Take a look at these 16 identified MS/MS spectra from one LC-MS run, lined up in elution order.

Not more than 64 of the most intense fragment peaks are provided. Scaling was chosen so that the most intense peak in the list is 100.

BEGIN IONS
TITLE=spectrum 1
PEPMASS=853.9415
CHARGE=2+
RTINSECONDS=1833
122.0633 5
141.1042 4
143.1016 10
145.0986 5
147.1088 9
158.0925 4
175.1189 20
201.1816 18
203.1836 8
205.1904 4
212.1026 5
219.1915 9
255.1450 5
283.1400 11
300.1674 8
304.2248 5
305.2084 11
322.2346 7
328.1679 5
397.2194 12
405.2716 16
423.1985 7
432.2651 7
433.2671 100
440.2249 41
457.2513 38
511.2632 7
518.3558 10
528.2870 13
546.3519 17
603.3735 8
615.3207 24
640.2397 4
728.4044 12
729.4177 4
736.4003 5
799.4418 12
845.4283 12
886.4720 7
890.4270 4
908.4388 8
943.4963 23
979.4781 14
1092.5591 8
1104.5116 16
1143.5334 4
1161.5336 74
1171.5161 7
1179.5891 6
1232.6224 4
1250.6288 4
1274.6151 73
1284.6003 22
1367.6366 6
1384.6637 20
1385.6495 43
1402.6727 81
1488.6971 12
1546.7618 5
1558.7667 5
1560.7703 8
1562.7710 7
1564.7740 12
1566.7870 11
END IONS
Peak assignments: 175.1189 y1; 457.2513 y5; 528.2870 y6; 615.3207 y7; 728.4044 y8; 799.4418 y9; 886.4720 y10; 943.4963 y11; 1104.5116 y12; 1161.5336 y13; 1274.6151 y14; 433.2671 b1; 546.3519 b2; 603.3735 b3; 908.4388 b6; 979.4781 b7; 1092.5591 b8; 1179.5891 b9; 1250.6288 b10; 158.0925 y1-NH3; 440.2249 y5-NH3; 511.2632 y6-NH3; 1143.5334 y13-H2O; 890.4270 b6-H2O; 1232.6224 b10-H2O; 405.2716 a1; 518.3558 a2; 845.4283 parent-NH3++; 212.1026 internal PGG; 283.1400 internal APGG
Potential peptides:
  [+304.2054]-QLGC[+58.0055]GSAISAPGGAR 90%
Protein match: Scavenger receptor cysteine-rich domain-containing protein DMBT1 (DMBT1, A0A3Q1MI76)

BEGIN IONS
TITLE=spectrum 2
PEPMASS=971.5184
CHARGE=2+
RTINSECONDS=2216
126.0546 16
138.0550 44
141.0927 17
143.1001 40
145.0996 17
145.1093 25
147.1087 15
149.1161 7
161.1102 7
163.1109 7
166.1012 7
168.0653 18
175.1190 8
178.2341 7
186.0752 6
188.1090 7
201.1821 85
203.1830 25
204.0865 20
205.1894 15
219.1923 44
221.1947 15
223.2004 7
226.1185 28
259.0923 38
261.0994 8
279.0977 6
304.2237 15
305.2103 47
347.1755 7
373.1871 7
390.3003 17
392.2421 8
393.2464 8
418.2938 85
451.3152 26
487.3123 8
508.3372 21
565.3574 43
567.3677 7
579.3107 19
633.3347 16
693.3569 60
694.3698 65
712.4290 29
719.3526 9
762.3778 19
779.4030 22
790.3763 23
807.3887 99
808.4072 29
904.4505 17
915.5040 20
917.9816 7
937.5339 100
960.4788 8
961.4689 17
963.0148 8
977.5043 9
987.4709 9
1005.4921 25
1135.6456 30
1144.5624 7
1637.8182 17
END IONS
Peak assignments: 451.3152 y1; 508.3372 y2; 565.3574 y3; 712.4290 y4; 937.5339 y6; 1135.6456 y8; 418.2938 b1; 579.3107 b2; 693.3569 b3; 807.3887 b4; 904.4505 b5; 1005.4921 b6; 790.3763 b4-NH3; 987.4709 b6-H2O; 390.3003 a1; 779.4030 a4; 977.5043 a6; 963.0148 parent-NH3++; 226.1185 internal PQ; 373.1871 internal PQF; 305.2103 tag ion
Potential peptides:
  [+304.2054]-LC[+58.0055]NNPTPQFGGK[+304.2054] 90%
Protein match: Thrombospondin-1 (THBS1, A0A3Q1MQV3)

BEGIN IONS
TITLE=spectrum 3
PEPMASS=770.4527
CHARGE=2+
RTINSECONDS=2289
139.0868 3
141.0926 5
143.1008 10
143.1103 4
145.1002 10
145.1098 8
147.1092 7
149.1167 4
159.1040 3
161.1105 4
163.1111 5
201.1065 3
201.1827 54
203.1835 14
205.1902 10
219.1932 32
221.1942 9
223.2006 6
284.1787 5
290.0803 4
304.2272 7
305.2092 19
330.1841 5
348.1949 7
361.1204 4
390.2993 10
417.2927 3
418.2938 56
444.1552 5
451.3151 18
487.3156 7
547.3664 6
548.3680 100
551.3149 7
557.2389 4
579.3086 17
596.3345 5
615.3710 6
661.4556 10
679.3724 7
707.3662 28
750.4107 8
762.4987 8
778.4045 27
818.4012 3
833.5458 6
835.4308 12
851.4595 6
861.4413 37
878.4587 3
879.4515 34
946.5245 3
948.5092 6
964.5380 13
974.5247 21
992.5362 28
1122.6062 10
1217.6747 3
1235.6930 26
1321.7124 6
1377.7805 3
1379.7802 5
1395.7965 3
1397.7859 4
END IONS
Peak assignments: 451.3151 y1; 548.3680 y2; 661.4556 y3; 762.4987 y4; 1122.6062 y7; 418.2938 b1; 579.3086 b2; 707.3662 b3; 778.4045 b4; 879.4515 b5; 992.5362 b6; 861.4413 b5-H2O; 974.5247 b6-H2O; 390.2993 a1; 551.3149 a2; 679.3724 a3; 750.4107 a4; 851.4595 a5; 964.5380 a6; 290.0803 internal C[+58.0055]Q; 305.2092 tag ion
Potential peptides:
  [+304.2054]-LC[+58.0055]QATLPK[+304.2054] 90%
Protein match: Complement factor properdin (CFP, Q17QC8)

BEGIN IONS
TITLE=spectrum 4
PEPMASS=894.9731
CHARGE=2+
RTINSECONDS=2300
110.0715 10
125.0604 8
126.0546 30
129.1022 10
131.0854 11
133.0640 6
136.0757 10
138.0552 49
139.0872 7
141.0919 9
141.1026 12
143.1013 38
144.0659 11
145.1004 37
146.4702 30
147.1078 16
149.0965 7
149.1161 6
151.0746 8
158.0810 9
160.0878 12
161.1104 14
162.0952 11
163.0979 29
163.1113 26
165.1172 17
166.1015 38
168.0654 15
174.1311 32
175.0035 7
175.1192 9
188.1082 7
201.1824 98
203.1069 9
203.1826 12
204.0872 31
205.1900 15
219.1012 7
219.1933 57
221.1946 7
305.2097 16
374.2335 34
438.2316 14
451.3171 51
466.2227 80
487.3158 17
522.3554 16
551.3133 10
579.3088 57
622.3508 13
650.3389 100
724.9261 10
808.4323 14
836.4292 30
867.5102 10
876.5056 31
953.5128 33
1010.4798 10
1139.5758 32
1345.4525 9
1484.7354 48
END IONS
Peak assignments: 451.3171 y1; 522.3554 y2; 953.5128 y6; 1139.5758 y7; 466.2227 b1; 579.3088 b2; 650.3389 b3; 836.4292 b4; 1010.4798 b6; 438.2316 a1; 551.3133 a2; 622.3508 a3; 808.4323 a4; 305.2097 tag ion
Potential peptides:
  [+304.2054]-C[+58.0055]LAWSSEQAK[+304.2054] 90%
Protein match: Prothrombin (F2, P00735)

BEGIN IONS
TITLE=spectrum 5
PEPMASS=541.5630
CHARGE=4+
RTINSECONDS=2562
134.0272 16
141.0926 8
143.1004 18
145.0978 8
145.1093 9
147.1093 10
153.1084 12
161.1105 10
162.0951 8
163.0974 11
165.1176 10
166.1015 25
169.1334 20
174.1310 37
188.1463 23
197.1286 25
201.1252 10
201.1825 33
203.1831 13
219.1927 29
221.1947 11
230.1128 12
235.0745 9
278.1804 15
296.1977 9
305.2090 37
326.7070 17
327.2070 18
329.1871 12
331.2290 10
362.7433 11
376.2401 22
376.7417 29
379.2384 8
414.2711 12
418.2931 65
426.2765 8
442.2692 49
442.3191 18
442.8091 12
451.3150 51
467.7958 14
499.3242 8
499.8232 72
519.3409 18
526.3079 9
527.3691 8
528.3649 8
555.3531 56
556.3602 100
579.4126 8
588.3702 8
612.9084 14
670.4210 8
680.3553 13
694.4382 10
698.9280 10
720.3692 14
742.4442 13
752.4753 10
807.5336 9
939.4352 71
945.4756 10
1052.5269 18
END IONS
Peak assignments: 451.3150 y1; 499.8232 y3++; 556.3602 y4++; 612.9084 y5++; 670.4210 y6++; 698.9280 y7++; 742.4442 y8++; 418.2931 b1; 519.3409 b2; 680.3553 b3; 939.4352 b6; 1052.5269 b7; 305.2090 tag ion
Potential peptides:
  [+304.2054]-ITC[+58.0055]SGDLLDK[+304.2054]K[+304.2054] 90%
Protein match: Ig-like domain-containing protein (A6QM09)

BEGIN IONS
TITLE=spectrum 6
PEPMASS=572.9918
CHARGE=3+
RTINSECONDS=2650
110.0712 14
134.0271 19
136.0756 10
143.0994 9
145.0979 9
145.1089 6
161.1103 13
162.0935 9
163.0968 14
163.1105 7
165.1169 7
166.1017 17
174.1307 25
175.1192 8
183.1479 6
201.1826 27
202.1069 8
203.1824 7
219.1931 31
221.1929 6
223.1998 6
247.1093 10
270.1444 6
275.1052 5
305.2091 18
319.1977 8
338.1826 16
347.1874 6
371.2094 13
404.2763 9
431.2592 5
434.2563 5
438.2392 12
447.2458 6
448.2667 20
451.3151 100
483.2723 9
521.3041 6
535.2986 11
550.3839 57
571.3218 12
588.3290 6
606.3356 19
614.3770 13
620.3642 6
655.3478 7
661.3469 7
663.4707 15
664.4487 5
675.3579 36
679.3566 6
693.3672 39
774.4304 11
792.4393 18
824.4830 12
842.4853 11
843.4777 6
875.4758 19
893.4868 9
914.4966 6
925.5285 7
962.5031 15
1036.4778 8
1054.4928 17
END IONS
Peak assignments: 451.3151 y1; 550.3839 y2; 663.4707 y3; 824.4830 y4; 925.5285 y5; 434.2563 b1; 693.3672 b4; 792.4393 b5; 893.4868 b6; 1054.4928 b7; 675.3579 b4-H2O; 774.4304 b5-H2O; 875.4758 b6-H2O; 1036.4778 b7-H2O; 305.2091 tag ion
Potential peptides:
  [+304.2054]-ESATVTC[+58.0055]LVK[+304.2054] 90%

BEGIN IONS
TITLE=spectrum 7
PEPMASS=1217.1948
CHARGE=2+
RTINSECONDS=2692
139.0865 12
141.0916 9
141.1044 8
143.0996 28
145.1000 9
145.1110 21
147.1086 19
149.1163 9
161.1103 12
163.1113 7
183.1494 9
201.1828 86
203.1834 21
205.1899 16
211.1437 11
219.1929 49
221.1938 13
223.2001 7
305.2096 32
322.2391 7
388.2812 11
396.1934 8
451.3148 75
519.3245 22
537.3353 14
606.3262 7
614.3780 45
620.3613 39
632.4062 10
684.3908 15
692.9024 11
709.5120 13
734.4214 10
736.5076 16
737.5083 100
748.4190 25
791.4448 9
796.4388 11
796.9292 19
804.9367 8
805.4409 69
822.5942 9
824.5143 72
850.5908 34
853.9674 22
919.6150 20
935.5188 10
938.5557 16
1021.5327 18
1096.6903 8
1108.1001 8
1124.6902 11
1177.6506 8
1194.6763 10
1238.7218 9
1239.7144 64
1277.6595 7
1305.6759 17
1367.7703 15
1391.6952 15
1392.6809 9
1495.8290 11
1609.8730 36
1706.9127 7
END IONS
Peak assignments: 451.3148 y1; 614.3780 y2; 824.5143 y4; 938.5557 y5; 1194.6763 y7; 737.5083 b1; 850.5908 b2; 1124.6902 b4; 1239.7144 b5; 1367.7703 b6; 684.3908 b6++; 1495.8290 b7; 748.4190 b7++; 1609.8730 b8; 805.4409 b8++; 1706.9127 b9; 853.9674 b9++; 1177.6506 y7-NH3; 796.4388 b8-H2O++; 796.9292 b8-NH3++; 709.5120 a1; 822.5942 a2; 1096.6903 a4; 183.1494 internal PL-CO; 211.1437 internal PL; 305.2096 tag ion
Potential peptides:
  [+304.2054]-K[+304.2054]IC[+58.0055]LDQQNPLYK[+304.2054] 90%

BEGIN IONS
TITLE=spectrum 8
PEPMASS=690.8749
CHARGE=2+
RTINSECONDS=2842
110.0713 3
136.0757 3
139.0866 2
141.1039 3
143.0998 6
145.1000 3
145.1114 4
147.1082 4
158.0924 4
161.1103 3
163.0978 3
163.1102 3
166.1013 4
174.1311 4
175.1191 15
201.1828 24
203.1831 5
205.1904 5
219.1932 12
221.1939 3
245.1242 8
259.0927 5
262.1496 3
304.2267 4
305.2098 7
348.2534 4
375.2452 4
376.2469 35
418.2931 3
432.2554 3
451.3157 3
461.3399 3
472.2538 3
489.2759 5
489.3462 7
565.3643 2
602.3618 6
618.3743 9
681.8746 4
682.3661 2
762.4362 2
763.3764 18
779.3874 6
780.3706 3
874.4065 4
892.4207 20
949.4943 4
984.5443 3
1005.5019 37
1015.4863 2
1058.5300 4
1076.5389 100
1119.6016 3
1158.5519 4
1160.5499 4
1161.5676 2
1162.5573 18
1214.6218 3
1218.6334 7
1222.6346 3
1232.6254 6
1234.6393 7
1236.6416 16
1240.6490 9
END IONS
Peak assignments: 175.1191 y1; 262.1496 y2; 432.2554 y4; 489.2759 y5; 602.3618 y6; 763.3764 y7; 892.4207 y8; 1005.5019 y9; 376.2469 b1; 618.3743 b3; 779.3874 b4; 949.4943 b6; 1119.6016 b8; 158.0924 y1-NH3; 245.1242 y2-NH3; 472.2538 y5-NH3; 874.4065 y8-H2O; 348.2534 a1; 461.3399 a2; 681.8746 parent-H2O++; 682.3661 parent-NH3++; 305.2098 tag ion
Potential peptides:
  [+304.2054]-ALEC[+58.0055]LGGISR 90%

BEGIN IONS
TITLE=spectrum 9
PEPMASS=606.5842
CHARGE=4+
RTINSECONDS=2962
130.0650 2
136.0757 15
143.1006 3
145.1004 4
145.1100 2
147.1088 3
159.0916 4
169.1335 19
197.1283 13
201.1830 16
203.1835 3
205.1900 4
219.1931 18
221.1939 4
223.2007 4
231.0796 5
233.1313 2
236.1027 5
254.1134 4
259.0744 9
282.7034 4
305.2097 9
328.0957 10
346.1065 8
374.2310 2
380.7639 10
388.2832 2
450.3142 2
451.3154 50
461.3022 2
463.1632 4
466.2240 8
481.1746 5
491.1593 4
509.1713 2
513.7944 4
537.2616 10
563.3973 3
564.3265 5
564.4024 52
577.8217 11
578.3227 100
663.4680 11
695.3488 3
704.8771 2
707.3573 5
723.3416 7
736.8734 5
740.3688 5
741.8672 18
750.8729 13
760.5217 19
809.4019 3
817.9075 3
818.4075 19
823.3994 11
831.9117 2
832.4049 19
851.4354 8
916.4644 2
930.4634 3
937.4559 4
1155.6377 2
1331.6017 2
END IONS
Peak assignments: 451.3154 y1; 564.4024 y2; 282.7034 y2++; 663.4680 y3; 760.5217 y4; 380.7639 y4++; 466.2240 b1; 537.2616 b2; 723.3416 b3; 1155.6377 b4; 578.3227 b4++; 707.3573 b6++; 750.8729 b7++; 832.4049 b8++; 930.4634 b10++; 741.8672 b7-H2O++; 823.3994 b8-H2O++; 695.3488 a3; 169.1335 internal PV-CO; 197.1283 internal PV; 231.0796 internal PC[+58.0055]-CO; 259.0744 internal PC[+58.0055]; 328.0957 internal PC[+58.0055]S-H2O; 346.1065 internal PC[+58.0055]S; 509.1713 internal PC[+58.0055]SY; 136.0757 immonium Y; 159.0916 immonium W; 305.2097 tag ion
Potential peptides:
  [+304.2054]-C[+58.0055]AWK[+304.2054]PC[+58.0055]SYPVIK[+304.2054] 90%
Protein match: Complement factor H (CFH, Q28085)

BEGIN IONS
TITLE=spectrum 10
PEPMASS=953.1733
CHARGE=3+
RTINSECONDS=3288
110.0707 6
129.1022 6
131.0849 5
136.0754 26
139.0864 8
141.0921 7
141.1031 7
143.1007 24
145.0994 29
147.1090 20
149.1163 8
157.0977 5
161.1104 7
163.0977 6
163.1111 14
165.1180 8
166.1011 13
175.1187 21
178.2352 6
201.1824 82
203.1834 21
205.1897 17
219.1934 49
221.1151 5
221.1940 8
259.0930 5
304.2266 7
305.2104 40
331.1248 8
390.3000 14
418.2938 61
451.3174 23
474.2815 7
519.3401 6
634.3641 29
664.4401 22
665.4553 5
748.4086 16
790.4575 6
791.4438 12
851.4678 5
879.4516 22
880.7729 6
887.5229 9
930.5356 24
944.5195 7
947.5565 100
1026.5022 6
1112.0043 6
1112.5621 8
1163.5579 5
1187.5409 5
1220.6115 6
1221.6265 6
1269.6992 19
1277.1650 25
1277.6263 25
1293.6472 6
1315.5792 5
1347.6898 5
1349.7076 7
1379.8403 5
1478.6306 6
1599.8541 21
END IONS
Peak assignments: 175.1187 y1; 664.4401 y3; 947.5565 y6; 474.2815 y6++; 1379.8403 y7; 1112.5621 y14++; 1220.6115 y16++; 418.2938 b1; 519.3401 b2; 634.3641 b3; 748.4086 b4; 879.4516 b5; 1026.5022 b6; 1187.5409 b7; 1315.5792 b9; 1478.6306 b10; 930.5356 y6-NH3; 390.3000 a1; 331.1248 internal TDN; 136.0754 immonium Y; 305.2104 tag ion
Potential peptides:
  [+304.2054]-ITDNMFC[+58.0055]AGYK[+304.2054]PGEGK[+304.2054]R 90%
Protein match: Prothrombin (F2, P00735)

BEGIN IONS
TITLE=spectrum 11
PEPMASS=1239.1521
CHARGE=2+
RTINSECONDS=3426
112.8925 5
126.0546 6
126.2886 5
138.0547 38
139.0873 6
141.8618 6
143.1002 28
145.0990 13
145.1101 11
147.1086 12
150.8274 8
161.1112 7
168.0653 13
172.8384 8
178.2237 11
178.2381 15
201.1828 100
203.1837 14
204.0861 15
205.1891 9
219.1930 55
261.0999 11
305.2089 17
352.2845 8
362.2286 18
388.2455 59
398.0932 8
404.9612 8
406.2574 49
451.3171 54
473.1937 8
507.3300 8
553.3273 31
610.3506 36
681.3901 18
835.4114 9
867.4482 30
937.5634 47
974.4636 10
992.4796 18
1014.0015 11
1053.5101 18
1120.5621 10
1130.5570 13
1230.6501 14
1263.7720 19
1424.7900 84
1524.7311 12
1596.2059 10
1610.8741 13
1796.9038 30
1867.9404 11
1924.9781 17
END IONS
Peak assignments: 451.3171 y1; 937.5634 y5; 1263.7720 y8; 1424.7900 y9; 1610.8741 y11; 1796.9038 y13; 1867.9404 y14; 1924.9781 y15; 406.2574 b1; 553.3273 b2; 610.3506 b3; 681.3901 b4; 867.4482 b6; 1053.5101 b8; 1014.0015 b16++; 1230.6501 parent-NH3++
Potential peptides:
  [+304.2054]-TFGAGEADC[+58.0055]GLRPLFEK[+304.2054] 90%
Protein match: Prothrombin (F2, P00735)

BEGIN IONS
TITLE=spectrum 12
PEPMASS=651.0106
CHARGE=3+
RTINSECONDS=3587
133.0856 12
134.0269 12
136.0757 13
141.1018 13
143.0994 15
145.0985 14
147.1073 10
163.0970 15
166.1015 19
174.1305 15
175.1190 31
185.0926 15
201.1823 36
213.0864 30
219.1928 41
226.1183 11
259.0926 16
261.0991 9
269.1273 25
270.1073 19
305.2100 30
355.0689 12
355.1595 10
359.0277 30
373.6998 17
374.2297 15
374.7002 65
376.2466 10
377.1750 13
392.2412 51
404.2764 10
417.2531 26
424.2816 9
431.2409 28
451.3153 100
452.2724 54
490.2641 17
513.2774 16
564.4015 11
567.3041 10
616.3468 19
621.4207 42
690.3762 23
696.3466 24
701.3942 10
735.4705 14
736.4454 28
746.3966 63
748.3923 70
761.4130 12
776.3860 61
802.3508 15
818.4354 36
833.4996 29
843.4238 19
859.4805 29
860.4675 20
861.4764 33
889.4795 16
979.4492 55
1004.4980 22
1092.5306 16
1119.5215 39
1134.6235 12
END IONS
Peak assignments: 175.1190 y1; 377.1750 y3; 490.2641 y4; 690.3762 y6; 761.4130 y7; 818.4354 y8; 979.4492 y9; 1092.5306 y10; 392.2412 b1; 746.3966 b4; 859.4805 b5; 355.1595 internal PQE; 305.2100 tag ion
Potential peptides:
  [+304.2054]-SPQELLC[+58.0055]GASLISDR 90%
Protein match: Prothrombin (F2, P00735)

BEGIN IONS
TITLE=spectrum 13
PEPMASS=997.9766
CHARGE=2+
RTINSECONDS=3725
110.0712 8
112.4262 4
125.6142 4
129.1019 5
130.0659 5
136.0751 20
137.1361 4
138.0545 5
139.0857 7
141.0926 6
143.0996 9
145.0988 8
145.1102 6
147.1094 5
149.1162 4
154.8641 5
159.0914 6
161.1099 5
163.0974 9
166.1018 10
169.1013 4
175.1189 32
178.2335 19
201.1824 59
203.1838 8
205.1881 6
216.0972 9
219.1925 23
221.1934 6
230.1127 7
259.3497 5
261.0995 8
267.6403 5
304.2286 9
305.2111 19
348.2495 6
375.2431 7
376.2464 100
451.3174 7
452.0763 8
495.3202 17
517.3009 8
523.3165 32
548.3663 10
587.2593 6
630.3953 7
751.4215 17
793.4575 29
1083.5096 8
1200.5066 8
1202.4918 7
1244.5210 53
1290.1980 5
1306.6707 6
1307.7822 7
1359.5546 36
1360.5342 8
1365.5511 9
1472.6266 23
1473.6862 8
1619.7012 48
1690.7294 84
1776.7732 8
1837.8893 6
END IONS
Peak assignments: 175.1189 y1; 517.3009 y4; 630.3953 y5; 793.4575 y6; 1083.5096 y8; 1244.5210 y9; 1359.5546 y10; 1472.6266 y11; 1619.7012 y12; 376.2464 b1; 523.3165 b2; 751.4215 b4; 1202.4918 b7; 1365.5511 b8; 1690.7294 b11-NH3; 348.2495 a1; 495.3202 a2; 230.1127 internal TQ; 452.0763 internal C[+58.0055]C[+58.0055]E; 136.0751 immonium Y; 305.2111 tag ion
Potential peptides:
  [+304.2054]-AFLDC[+58.0055]C[+58.0055]EYITQLR 90%

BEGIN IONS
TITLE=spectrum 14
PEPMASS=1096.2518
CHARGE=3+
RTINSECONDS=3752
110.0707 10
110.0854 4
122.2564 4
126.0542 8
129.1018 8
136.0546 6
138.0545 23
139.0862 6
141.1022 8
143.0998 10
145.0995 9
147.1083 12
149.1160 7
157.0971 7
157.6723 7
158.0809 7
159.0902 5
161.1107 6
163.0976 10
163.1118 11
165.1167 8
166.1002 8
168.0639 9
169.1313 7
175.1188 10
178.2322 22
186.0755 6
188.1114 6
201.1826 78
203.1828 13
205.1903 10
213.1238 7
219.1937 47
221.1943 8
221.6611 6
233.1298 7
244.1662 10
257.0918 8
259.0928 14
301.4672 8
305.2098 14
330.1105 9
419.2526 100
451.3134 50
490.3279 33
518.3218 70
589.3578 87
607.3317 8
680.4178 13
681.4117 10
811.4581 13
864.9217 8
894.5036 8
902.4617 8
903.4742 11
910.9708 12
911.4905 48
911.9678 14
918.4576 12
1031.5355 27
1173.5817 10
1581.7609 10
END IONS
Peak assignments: 451.3134 y1; 680.4178 y3; 811.4581 y4; 419.2526 b1; 518.3218 b2; 589.3578 b3; 918.4576 b6; 1031.5355 b7; 1173.5817 b16-NH3++; 490.3279 a2; 330.1105 internal PAC[+58.0055]; 159.0902 immonium W; 305.2098 tag ion
Potential peptides:
  [+304.2054]-NVAPAC[+58.0055]LPEK[+304.2054]DWAEATLMTQK[+304.2054] 90%

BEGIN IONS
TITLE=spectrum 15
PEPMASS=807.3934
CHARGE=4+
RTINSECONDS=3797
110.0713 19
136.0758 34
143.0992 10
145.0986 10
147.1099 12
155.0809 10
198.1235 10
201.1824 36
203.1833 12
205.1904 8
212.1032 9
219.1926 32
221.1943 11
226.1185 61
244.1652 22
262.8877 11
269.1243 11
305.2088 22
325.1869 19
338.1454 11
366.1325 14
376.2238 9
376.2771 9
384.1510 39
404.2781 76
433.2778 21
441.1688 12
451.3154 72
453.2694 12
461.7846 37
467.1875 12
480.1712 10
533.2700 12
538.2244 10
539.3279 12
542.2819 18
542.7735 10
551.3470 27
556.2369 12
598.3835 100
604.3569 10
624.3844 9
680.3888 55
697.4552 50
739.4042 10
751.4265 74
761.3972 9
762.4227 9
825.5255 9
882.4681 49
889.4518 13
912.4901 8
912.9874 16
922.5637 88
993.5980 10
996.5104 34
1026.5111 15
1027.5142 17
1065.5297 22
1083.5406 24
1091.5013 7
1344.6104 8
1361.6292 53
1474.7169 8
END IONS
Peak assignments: 451.3154 y1; 598.3835 y2; 697.4552 y3; 922.5637 y5; 461.7846 y5++; 993.5980 y6; 739.4042 y12++; 404.2781 b1; 551.3470 b2; 680.3888 b3; 751.4265 b4; 882.4681 b5; 996.5104 b6; 1083.5406 b7; 1361.6292 b9; 1474.7169 b10; 453.2694 y5-NH3++; 1065.5297 b7-H2O; 1344.6104 b9-NH3; 155.0809 internal GP; 198.1235 internal PQ-CO; 212.1032 internal GPG; 226.1185 internal PQ; 269.1243 internal GPGG; 325.1869 internal PQV; 384.1510 internal PGGGD; 480.1712 internal NSYD; 136.0758 immonium Y; 305.2088 tag ion
Potential peptides:
  [+304.2054]-VFEAMNSYDLGC[+58.0055]GPGGGDTAPQVFK[+304.2054] 90%

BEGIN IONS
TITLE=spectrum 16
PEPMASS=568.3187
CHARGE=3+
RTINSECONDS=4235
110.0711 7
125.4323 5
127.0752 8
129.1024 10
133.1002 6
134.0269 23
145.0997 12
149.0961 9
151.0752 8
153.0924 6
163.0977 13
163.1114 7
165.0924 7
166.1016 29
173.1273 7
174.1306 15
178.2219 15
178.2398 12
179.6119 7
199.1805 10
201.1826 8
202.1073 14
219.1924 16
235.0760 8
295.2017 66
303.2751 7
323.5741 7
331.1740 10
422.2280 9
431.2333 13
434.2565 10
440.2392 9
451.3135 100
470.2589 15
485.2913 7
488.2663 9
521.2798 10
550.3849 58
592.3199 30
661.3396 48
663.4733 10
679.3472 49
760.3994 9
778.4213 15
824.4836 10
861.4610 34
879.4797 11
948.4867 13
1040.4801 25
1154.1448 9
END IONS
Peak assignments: 451.3135 y1; 550.3849 y2; 663.4733 y3; 824.4836 y4; 434.2565 b1; 521.2798 b2; 592.3199 b3; 679.3472 b4; 778.4213 b5; 879.4797 b6; 1040.4801 b7; 661.3396 b4-H2O; 760.3994 b5-H2O; 861.4610 b6-H2O
Potential peptides:
  [+304.2054]-ESASVTC[+58.0055]LVK[+304.2054] 90%

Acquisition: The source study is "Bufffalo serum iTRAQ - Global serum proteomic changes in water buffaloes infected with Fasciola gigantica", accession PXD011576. The sample was obtained from Bos taurus. The study examines how infection with the liver fluke Fasciola gigantica changes the serum proteome of water buffaloes, in search of diagnostic biomarkers. Infected and mock-infected buffaloes were sampled at 3, 42 and 70 days post-infection, and pooled serum samples were compared by iTRAQ 8-plex labelling. Selected proteins were then validated by PRM. Serum depleted of abundant proteins (ProteoMiner), trypsin digested, iTRAQ 8-plex labelled, pooled, high-pH reversed-phase fractionated; nanoLC C18 on Orbitrap Fusion Lumos, positive DDA. Recorded for this sample: material: serum; extract: abundant protein depletion (ProteoMiner), tryptic peptides. The sample was digested using trypsin. Note that fragmentation was by HCD.